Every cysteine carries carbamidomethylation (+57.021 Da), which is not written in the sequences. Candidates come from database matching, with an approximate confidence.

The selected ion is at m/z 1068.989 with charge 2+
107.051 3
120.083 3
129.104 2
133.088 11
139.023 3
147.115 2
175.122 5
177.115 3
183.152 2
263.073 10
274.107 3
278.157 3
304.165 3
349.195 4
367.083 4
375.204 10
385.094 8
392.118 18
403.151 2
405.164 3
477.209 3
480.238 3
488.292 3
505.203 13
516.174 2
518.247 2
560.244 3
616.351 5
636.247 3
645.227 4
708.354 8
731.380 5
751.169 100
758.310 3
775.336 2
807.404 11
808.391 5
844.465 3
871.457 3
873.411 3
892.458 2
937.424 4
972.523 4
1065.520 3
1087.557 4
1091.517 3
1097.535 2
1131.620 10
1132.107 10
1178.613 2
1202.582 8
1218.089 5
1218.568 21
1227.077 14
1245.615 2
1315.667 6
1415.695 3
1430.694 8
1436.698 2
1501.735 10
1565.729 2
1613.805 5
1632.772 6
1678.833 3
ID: M(+15.99)DELMADLDDQLDQIAER
Reliability: 99%
Modified residues: oxidation on M1
Explained intensity: 30%
Bonds covered: 16 of 17
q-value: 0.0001
Observed mass: 2135.963 Da
Order not shown by the fragments: M1-D2
Peaks accounted for:
107.051 3 ?
120.083 3 ?
129.104 2 ?
133.088 11 ?
139.023 3 ?
147.115 2 ?
175.122 5 y1+
177.115 3 ?
183.152 2 ?
263.073 10 b2+
274.107 3 ?
278.157 3 ?
304.165 3 y2+
349.195 4 ?
367.083 4 ?
375.204 10 y3+
385.094 8 ?
392.118 18 b3+
403.151 2 ?
405.164 3 ?
477.209 3 a4+
480.238 3 ?
488.292 3 y4+
505.203 13 b4+
516.174 2 ?
518.247 2 ?
560.244 3 ?
616.351 5 y5+
636.247 3 b5+
645.227 4 ?
708.354 8 ?
731.380 5 y6+
751.169 100 ?
758.310 3 b7-CH4SO+
775.336 2 ?
807.404 11 ?
808.391 5 ?
844.465 3 y7+
871.457 3 ?
873.411 3 ?
892.458 2 ?
937.424 4 ?
972.523 4 y8+
1065.520 3 ?
1087.557 4 y9+
1091.517 3 ?
1097.535 2 ?
1131.620 10 ?
1132.107 10 ?
1178.613 2 ?
1202.582 8 y10+
1218.089 5 ?
1218.568 21 ?
1227.077 14 ?
1245.615 2 ?
1315.667 6 y11+
1415.695 3 ?
1430.694 8 y12+
1436.698 2 ?
1501.735 10 y13+
1565.729 2 ?
1613.805 5 ?
1632.772 6 y14+
1678.833 3 ?

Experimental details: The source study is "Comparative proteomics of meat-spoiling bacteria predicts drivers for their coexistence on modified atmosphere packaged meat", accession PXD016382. Experimental condition: material: bacterial cells; medium: meat simulation medium; time: exponential growth phase. The protein sample was treated with trypsin for digestion. Fragment spectra were generated by HCD and measured on Q Exactive HF-X.